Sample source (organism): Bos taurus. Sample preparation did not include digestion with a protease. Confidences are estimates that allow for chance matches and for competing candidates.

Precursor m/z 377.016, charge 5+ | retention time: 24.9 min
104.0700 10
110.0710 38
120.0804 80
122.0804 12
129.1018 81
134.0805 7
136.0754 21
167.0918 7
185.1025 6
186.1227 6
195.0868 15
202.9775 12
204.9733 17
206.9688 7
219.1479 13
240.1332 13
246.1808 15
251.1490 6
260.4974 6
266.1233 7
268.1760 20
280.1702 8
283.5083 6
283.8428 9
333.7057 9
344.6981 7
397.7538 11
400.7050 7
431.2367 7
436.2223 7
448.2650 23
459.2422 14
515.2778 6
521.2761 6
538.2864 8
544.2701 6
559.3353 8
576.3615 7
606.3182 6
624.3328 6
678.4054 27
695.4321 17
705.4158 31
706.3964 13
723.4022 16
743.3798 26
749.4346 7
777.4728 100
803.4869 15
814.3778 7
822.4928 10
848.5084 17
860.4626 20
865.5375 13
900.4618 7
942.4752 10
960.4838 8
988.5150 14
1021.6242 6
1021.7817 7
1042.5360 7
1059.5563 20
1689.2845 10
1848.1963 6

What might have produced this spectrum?
KRYKFVAAGHGKYEKV
Confidence in the match: confident, 99%

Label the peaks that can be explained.
* 110.0710 = imm(H)
* 120.0804 = imm(F)
* 136.0754 = imm(Y)
* 167.0918 = int. GH-28
* 186.1227 = int. GK
* 195.0868 = int. GH
* 246.1808 = y2
* 266.1233 = int. AGH
* 268.1760 = b2-17
* 280.1702 = b4-17(2+)
* 431.2367 = b3-17
* 448.2650 = b3
* 459.2422 = y8(2+)
* 521.2761 = y10-18(2+)
* 538.2864 = y4
* 559.3353 = b4-17
* 576.3615 = b4
* 705.4158 = b5-18
* 706.3964 = b5-17
* 723.4022 = y6
* 822.4928 = b6
* 860.4626 = y7
* 900.4618 = y8-17
* 988.5150 = y9
* 1042.5360 = y10-17
* 1059.5563 = y10